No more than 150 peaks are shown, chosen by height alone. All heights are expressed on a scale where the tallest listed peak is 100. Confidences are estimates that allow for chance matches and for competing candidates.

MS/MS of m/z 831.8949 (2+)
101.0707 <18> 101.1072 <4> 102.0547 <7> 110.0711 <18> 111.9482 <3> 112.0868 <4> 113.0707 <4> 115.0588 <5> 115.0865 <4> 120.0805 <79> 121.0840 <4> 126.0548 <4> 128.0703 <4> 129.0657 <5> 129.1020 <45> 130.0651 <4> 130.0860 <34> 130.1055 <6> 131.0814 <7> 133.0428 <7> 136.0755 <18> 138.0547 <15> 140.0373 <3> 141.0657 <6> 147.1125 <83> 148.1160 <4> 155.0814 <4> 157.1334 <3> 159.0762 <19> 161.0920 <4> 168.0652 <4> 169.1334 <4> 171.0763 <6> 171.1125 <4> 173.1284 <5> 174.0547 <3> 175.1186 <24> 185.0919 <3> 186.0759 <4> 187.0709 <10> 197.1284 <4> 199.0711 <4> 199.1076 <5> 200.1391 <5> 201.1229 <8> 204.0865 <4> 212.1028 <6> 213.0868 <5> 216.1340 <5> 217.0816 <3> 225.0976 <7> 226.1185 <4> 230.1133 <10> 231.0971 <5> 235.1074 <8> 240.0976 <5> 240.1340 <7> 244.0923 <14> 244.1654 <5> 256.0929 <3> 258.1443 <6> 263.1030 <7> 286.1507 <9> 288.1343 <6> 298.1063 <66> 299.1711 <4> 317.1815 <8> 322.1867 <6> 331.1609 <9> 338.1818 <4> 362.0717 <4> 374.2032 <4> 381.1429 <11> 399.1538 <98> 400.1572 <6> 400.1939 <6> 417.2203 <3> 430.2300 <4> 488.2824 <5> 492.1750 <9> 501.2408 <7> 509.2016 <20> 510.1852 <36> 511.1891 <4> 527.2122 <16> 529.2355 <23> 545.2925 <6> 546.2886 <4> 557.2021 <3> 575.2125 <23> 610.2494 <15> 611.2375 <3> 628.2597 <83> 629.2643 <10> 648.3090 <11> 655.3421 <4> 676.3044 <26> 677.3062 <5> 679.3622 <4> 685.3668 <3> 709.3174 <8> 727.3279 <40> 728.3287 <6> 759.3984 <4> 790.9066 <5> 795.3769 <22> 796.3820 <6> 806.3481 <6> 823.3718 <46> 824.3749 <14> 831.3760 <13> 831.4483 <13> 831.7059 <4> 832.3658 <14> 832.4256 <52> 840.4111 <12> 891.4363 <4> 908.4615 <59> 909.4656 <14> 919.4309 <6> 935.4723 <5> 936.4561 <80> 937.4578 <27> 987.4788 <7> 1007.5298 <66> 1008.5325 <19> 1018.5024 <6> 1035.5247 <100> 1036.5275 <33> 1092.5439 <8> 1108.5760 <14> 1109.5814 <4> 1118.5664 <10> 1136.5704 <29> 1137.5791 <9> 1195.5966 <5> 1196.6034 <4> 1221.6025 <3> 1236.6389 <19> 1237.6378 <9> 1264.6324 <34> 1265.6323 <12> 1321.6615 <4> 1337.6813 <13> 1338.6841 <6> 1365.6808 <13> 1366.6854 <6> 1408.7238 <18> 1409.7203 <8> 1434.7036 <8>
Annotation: 147.1125 y1 +K, 298.1063 y2 +C(+47.98), 399.1538 y3 +T, 527.2122 y4 +Q, 628.2597 y5 +T, 727.3279 y6 +V, 840.4111 y7 +I, 987.4788 y8 +F, 286.1507 b2 +RE, 400.1939 b3 +N, 529.2355 b4 +E, 676.3044 b5 +F, 823.3718 b6 +F, 936.4561 b7 +I, 1035.5247 b8 +V, 1136.5704 b9 +T, 1264.6324 b10 +Q, 1365.6808 b11 +T, 129.1020 y1-H2O, 130.0860 y1-NH3, 381.1429 y3-H2O, 509.2016 y4-H2O, 510.1852 y4-NH3, 610.2494 y5-H2O, 611.2375 y5-NH3, 709.3174 y6-H2O, 806.3481 b6-NH3, 919.4309 b7-NH3, 1018.5024 b8-NH3, 1118.5664 b9-H2O, 501.2408 a4, 648.3090 a5, 795.3769 a6, 908.4615 a7, 1007.5298 a8, 1108.5760 a9, 1236.6389 a10, 1337.6813 a11, 173.1284 internal-VT-CO, 201.1229 internal-VT, 212.1028 internal-TQ-H2O, 230.1133 internal-TQ, 244.0923 internal-EN, 331.1609 internal-TQT, 430.2300 internal-VTQT, 101.0707 Imm-Q, 101.1072 Imm-K, 102.0547 Imm-E, 112.0868 Imm-R-NH3, 120.0805 Imm-F, 121.0840 Imm-F isotope, 130.1055 y1-H2O isotope, 148.1160 y1 isotope, 400.1572 y3 isotope, 511.1891 y4-NH3 isotope, 629.2643 y5 isotope, 677.3062 b5 isotope, 728.3287 y6 isotope, 796.3820 a6 isotope, 824.3749 b6 isotope, 909.4656 a7 isotope, 937.4578 b7 isotope, 1008.5325 a8 isotope, 1036.5275 b8 isotope, 1109.5814 a9 isotope, 1137.5791 b9 isotope, 1237.6378 a10 isotope, 1265.6323 b10 isotope, 1338.6841 a11 isotope, 1366.6854 b11 isotope
Possible sequences:
1) RENEFFIVTQTC(+47.98)K: 0.90
Elemental formula: C71H111N19O25S; Monoisotopic mass: 1661.7719 Da; Precursor mass error: +2.0 ppm; Backbone bonds with an ion: 11 of 12; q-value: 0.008; Stretches of unproven order: R1-E2

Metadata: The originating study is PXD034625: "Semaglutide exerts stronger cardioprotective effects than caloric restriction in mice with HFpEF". organism=Mus musculus. Conditions of this sample: material: blood plasma. The protease used was trypsin. Fragmentation was carried out by HCD.